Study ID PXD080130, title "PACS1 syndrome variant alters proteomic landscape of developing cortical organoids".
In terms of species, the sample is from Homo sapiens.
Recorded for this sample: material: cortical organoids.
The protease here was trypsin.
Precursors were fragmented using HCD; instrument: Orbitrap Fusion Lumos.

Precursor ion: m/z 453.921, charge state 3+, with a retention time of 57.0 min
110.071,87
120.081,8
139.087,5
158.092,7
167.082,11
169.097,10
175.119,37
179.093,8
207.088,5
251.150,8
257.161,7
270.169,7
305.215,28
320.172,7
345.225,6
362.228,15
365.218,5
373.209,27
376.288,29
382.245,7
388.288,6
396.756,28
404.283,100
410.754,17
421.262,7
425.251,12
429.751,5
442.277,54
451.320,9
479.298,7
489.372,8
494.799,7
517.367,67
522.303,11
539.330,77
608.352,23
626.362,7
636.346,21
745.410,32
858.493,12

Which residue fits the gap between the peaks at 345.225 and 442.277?
Peak-to-peak difference 97.052; matches proline (P), residue mass 97.053.

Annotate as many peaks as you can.
175.119: y1; 345.225: y3; 442.277: y4; 539.330: y5; 270.169: y5 2+; 404.283: b1; 517.367: b2; 158.092: y1-NH3; 257.161: y2-NH3; 425.251: y4-NH3; 522.303: y5-NH3; 608.352: y6-H3PO4; 745.410: y7-H3PO4; 373.209: y7-H3PO4 2+; 858.493: y8-H3PO4; 429.751: y8-H3PO4 2+; 362.228: b4-H3PO4 2+; 410.754: b5-H3PO4 2+; 494.799: b7-H3PO4 2+; 376.288: a1; 489.372: a2; 421.262: p-H3PO4 3+; 169.097: internal PA; 251.150: internal LH; 365.218: internal PPAV; 110.071: Imm-H; 305.215: tag ion

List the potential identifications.
[TMTpro]-VLHS[Phospho]PPAVR - 0.99